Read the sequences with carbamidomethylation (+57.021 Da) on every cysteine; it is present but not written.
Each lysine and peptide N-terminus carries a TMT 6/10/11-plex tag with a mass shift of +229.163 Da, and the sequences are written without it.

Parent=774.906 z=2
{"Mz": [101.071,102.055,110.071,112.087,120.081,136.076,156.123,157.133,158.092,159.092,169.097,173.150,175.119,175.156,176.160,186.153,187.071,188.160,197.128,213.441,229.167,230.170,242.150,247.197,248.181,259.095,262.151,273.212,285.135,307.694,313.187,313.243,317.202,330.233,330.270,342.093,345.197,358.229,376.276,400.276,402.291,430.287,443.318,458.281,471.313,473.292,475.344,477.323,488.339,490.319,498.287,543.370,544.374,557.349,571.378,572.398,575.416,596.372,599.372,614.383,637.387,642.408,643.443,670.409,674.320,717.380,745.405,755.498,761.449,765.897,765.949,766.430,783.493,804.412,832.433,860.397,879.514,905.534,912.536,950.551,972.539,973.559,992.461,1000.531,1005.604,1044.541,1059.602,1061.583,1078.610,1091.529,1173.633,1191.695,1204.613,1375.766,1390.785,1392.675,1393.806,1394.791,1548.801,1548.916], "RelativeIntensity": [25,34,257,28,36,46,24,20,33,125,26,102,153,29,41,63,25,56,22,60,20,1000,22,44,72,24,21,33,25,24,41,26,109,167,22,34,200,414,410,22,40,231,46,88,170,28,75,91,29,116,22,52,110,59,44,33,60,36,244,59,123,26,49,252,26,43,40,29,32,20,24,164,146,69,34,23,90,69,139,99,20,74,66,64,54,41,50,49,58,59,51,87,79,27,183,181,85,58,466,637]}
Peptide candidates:
* DIVCSPVWTSR | fairly confident, 95%
Monoisotopic mass: 1547.7969 Da | Explained intensity: 32% | Bonds covered: 8 of 10 | Protein match: Collagen alpha-1(XII) chain (COL12A1, Q99715) | Protein positions: 2707-2717 | Organism: Homo sapiens | Measured neutral mass: 1547.797 Da | Peptide ends: one end was not made by the enzyme | Order taken from the database: P6-V7, W8-T9
Peak labels: imm R-NH3 112.087; y1-NH3+ 158.092; imm W 159.092; y1+ 175.119; cleaved tag 230.170; y2+ 262.151; a1+ 317.202; b1+ 345.197; a2+ 430.287; b2+ 458.281; b3+ 557.349; b4+ 717.380; y6+ 745.405; parent-H2O++ 765.897; b5+ 804.412; y7+ 832.433; a7+ 972.539; y8+ 992.461; b7+ 1000.531; y9+ 1091.529; y10+ 1204.613; parent+ 1548.801

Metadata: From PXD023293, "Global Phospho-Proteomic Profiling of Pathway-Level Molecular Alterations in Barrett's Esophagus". This one is from Homo sapiens. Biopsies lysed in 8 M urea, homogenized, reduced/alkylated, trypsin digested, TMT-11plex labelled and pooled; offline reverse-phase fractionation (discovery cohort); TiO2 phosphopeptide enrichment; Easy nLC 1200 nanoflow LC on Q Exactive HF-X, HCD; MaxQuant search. Conditions of this sample: material: esophageal biopsy; multiplexed: Barrett's esophagus, paired adjacent normal and non-Barrett's control biopsies. The peptides result from digestion with trypsin. Tandem mass spectra were obtained on Q Exactive HF-X. Fragments with a clear isotope pattern were recalculated as singly charged ions.